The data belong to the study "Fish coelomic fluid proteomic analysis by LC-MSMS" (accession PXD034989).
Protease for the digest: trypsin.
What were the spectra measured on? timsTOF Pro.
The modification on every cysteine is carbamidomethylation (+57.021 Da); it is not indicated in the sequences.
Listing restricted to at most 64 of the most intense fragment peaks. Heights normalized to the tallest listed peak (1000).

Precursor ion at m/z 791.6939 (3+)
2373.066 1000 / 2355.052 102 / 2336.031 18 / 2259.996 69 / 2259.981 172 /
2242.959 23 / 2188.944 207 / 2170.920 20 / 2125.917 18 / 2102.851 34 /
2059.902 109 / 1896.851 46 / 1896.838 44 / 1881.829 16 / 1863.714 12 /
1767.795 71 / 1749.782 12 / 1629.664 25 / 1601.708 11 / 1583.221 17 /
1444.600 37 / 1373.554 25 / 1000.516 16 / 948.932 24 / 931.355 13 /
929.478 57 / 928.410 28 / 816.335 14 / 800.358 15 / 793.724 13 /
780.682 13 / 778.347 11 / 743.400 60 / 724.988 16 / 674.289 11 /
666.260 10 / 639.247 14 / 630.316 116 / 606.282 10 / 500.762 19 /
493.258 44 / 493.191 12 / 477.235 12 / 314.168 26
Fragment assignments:
493.26	y5
630.32	y6 +H
743.40	y7 +L
929.48	y8 +W
1000.52	y9 +A
500.76	y9++
1767.80	y16
1896.85	y17 +E
948.93	y17++
2059.90	y18 +Y
2188.94	y19 +E
2260.00	y20 +A
314.17	b3 +LAE
477.24	b4 +Y
606.28	b5 +E
800.36	b7 +GH
928.41	b8 +Q
1373.55	b12
1444.60	b13 +A
2125.92	b19
778.35	y14-H2O++
1749.78	y16-H2O
2170.92	y19-H2O
2242.96	y20-NH3
2373.07	prec
493.19	internal-AEYE
Possible sequences: {"LAEYEGHQSNDEAWLHSASTK": "99%"}
Chemical formula: C102H149N29O37 | Precursor mass error: -3.0 ppm | Matched intensity: 79% | Cleavages seen: 13 of 20 | Protein match: Uncharacterized protein LOC113055273 (LOC113055273, A0A6P6KYA1) | Position in protein: 68-88 | Residues the ladder does not order: G6-H7, S9-E12, S17-S19, T20-K21